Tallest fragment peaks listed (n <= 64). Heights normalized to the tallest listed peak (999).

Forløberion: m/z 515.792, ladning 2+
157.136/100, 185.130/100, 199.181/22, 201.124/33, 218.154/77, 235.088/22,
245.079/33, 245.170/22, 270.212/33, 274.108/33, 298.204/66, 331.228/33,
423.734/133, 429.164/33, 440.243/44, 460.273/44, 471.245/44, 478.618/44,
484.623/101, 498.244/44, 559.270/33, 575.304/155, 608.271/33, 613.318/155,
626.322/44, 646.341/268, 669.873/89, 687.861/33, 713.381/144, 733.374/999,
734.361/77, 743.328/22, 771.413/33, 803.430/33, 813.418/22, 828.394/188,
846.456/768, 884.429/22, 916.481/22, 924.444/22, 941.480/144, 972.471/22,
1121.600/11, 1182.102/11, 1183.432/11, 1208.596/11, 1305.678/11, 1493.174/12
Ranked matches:
1. ALISADELAK, 0.99
Modified residues: none
Chemical formula: C45H79N11O16
Monoisotopic mass: 1029.5706 Da
Intensity explained: 60%
Bonds covered: 6 of 9
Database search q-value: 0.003
Order not fixed by the main ion series: A1-L2, L8-K10
Ion assignments:
- y(7), 733.374
- y(8), 846.456
- y(6), 646.341
- y(5), 575.304
- y(8)++, 423.734
- a(2), 157.136
- b(2), 185.130
- y(4), 460.273
- y(2)-NH3, 201.124
- DE internal, 245.079
- y(3), 331.228

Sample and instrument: Sample details: organism: Marthasterias glacialis; material: arm perivisceral coelomic epithelium; health: non-regenerating; extract: water-soluble proteins (PBS). For digestion, trypsin was used. Spectra were acquired on TripleTOF 5600.